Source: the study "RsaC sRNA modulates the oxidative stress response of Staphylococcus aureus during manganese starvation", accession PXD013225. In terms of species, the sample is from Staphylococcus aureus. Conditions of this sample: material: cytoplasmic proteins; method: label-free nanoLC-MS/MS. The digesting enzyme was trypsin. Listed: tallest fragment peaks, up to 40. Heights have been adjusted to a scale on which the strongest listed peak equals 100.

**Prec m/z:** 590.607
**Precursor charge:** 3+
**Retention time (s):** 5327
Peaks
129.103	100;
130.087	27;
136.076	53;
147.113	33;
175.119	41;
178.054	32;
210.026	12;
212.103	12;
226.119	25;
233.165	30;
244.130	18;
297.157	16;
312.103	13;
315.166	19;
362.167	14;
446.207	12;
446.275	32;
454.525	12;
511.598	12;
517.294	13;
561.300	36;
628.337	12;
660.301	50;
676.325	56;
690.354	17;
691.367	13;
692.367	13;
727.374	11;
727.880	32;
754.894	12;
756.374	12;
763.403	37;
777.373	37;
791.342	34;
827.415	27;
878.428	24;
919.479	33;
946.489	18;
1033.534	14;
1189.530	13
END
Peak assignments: {"y1": 175.12, "b3-H2O": 297.16, "b3": 315.17, "b4": 446.21, "y4": 446.28, "y5": 561.30, "b6": 660.30, "y6": 676.33, "y7": 777.37, "b7": 791.34, "y8": 878.43}
Likeliest peptide: KGEMVDMTTTDN[Deamidated]GLTR [99%]
Precursor neutral mass: 1768.799 Da; Order taken from the database: K1-E3, V5-D6, G13-T15